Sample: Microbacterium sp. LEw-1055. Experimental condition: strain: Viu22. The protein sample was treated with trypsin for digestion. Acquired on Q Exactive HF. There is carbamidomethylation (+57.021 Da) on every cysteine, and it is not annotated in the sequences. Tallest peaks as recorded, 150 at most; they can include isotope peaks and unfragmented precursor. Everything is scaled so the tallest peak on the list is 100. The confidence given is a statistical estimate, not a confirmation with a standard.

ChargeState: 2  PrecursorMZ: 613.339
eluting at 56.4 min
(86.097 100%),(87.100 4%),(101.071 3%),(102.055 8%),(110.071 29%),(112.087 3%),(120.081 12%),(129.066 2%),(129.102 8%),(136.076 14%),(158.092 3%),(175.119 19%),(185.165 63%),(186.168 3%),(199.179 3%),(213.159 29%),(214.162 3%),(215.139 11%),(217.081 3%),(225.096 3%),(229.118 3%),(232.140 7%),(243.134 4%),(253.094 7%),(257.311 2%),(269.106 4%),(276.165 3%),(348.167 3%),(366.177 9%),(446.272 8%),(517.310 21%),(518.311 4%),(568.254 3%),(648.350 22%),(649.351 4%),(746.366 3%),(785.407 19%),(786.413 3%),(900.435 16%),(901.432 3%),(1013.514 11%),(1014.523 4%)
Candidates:
* VILDHMAGLTR (confidence 99%)
Modified residues: none
Explained intensity: 86%
Bond coverage: 8 of 10
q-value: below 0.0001
Fragment matches: imm. L/I = 86.10, imm. L/I 13C = 87.10, int(AG-CO) = 101.07, imm. H = 110.07, imm. R-NH3 = 112.09, int(AG) = 129.07, y1-NH3 = 158.09, y1 = 175.12, a2 = 185.17, a2 13C = 186.17, b2 = 213.16, b2 13C = 214.16, int(LT) = 215.14, int(DH-CO) = 225.10, int(LD) = 229.12, int(DH) = 253.09, int(HM) = 269.11, y2 = 276.17, int(LDH) = 366.18, y4 = 446.27, y5 = 517.31, y5 13C = 518.31, y6 = 648.35, y6 13C = 649.35, y7 = 785.41, y7 13C = 786.41, y8 = 900.44, y8 13C = 901.43, y9 = 1013.51, y9 13C = 1014.52